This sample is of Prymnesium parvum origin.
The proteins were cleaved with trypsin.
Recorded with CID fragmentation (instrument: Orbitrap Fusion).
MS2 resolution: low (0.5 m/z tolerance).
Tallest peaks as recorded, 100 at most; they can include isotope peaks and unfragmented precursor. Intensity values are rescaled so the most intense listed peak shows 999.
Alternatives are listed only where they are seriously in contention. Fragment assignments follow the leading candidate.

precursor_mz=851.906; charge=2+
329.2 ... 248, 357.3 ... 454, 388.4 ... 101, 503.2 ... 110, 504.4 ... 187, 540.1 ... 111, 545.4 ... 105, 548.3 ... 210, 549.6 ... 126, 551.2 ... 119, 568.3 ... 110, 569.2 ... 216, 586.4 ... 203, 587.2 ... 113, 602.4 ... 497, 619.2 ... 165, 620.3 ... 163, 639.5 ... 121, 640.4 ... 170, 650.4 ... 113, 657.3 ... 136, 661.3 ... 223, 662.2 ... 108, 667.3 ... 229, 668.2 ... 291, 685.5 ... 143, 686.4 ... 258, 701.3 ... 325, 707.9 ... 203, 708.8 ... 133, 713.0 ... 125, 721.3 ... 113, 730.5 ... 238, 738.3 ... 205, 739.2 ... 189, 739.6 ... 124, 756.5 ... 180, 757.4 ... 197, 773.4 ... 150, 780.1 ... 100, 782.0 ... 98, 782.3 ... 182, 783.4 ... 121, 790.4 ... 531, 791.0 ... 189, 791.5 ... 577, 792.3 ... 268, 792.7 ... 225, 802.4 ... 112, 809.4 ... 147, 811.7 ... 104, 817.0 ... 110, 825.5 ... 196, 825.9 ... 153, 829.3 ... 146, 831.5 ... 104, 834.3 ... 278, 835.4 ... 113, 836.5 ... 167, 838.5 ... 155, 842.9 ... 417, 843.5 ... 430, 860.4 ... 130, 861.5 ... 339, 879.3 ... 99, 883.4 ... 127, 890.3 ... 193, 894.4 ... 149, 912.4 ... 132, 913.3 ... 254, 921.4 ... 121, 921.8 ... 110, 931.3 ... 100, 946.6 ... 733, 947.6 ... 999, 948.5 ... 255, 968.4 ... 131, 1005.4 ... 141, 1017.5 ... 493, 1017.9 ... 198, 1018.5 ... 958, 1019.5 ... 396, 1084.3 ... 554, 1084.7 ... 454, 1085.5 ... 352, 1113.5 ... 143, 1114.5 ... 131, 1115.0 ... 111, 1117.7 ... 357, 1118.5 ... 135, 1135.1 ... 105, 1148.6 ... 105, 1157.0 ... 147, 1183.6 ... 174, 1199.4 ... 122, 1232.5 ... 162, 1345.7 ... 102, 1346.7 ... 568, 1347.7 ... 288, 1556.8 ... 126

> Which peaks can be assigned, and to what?
357.3 y3 +PLK, 504.4 y4 +F, 921.4 y8, 1084.3 y9 +Y, 1183.6 y10 +V, 619.2 b5, 782.3 b6 +Y, 968.4 b8 +EG, 1199.4 b10 +C(cam)A, 1346.7 b11 +F, 1556.8 b13 +PL, 503.2 b4-NH3, 602.4 b5-NH3, 894.4 b7-NH3, 842.9 prec-H2O^2, 1347.7 b11 iso1

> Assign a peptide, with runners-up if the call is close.
LYDQVYEGC(cam)AFPLK
How sure: confident, 99%

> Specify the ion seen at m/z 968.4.
The signal at m/z 968.4 corresponds to b8, namely the first 8 residues (LYDQVYEG), charge 1+.

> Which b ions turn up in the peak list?
b5, b6, b8, b10, b11 and b13.